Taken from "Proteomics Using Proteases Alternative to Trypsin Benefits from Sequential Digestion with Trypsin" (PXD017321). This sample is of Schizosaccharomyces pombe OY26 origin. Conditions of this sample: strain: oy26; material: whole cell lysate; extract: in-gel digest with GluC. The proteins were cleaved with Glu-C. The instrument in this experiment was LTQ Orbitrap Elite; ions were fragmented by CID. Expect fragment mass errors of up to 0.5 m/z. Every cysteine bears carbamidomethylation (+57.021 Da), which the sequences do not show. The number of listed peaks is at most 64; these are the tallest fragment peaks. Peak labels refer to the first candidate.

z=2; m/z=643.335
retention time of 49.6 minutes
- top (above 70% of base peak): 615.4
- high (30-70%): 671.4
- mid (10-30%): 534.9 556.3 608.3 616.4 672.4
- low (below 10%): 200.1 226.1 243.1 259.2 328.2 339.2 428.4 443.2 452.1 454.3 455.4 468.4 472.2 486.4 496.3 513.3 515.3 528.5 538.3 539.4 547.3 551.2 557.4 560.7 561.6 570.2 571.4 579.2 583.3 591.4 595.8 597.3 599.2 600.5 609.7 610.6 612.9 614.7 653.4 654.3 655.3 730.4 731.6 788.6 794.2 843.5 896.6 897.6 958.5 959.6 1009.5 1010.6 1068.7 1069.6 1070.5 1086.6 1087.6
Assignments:
- y5, 615.4
- y6, 730.4
- y7, 843.5
- y8, 958.5
- y9, 1086.6
- y10^2+, 608.3
- b3, 328.2
- b4, 443.2
- b5, 556.3
- b6, 671.4
- b8, 896.6
- b9, 1009.5
- y2-18, 259.2
- y5-18, 597.3
- y9-17, 1069.6
- y9-18^2+, 534.9
- b5-18, 538.3
- b6-18, 653.4
- b6-17, 654.3
- b5 isotope, 557.4
- y5 isotope, 616.4
- b6-17 isotope, 655.3
- b6 isotope, 672.4
- y6 isotope, 731.6
- y8 isotope, 959.6
- b9 isotope, 1010.6
- y9-17 isotope, 1070.5
- y9 isotope, 1087.6
Best hit: AKQDIDPKLEE
Probability correct: 99%
PTMs: none; Elemental formula: C55H92N14O21; Monoisotopic mass: 1284.6561 Da; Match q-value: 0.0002; Protein: ATP-dependent RNA helicase dbp2 (dbp2, P24782); Location: 491-501; Organism: Schizosaccharomyces pombe; Residues the ladder does not order: P7-K8